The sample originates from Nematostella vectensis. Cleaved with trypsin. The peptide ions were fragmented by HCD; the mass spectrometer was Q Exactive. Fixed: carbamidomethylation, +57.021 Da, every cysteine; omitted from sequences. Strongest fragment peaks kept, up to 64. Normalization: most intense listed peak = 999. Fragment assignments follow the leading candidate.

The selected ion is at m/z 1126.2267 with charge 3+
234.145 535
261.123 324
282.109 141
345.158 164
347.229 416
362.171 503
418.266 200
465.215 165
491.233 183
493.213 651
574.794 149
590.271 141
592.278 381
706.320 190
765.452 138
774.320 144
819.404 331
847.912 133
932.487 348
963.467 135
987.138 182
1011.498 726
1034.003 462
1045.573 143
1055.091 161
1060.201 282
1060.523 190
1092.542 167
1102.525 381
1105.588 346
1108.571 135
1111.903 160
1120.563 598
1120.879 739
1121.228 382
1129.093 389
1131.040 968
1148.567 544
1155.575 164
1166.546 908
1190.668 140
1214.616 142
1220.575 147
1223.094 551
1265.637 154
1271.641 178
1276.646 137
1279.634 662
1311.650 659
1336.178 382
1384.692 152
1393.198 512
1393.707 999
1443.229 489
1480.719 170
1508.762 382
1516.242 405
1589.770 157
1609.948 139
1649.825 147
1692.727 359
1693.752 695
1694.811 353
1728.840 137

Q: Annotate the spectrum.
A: y2 at 234.145, internal PY at 261.123, internal MVN at 345.158, y3 at 347.229, b3 at 362.171, y4 at 418.266, a4 at 465.215, internal PYMV at 491.233, b4 at 493.213, y10++ at 574.794, b5 at 592.278, b6 at 706.320, y7 at 765.452, b7 at 819.404, b8 at 932.487, y19++ at 1034.003, b9 at 1045.573, y30+++ at 1092.542, y20++ at 1102.525, precursor-NH3+++ at 1120.563, y21++ at 1131.040, y10 at 1148.567, y22++ at 1166.546, y23++ at 1223.094, y24++ at 1279.634, y11 at 1311.650, y25++ at 1336.178, y26-NH3++ at 1384.692, y26++ at 1393.198, y26++ isotope at 1393.707, y29++ at 1589.770, y15 at 1649.825

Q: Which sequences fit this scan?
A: TPYMVNLLLAGHSSNEGPALYHMDYLAALSK - very high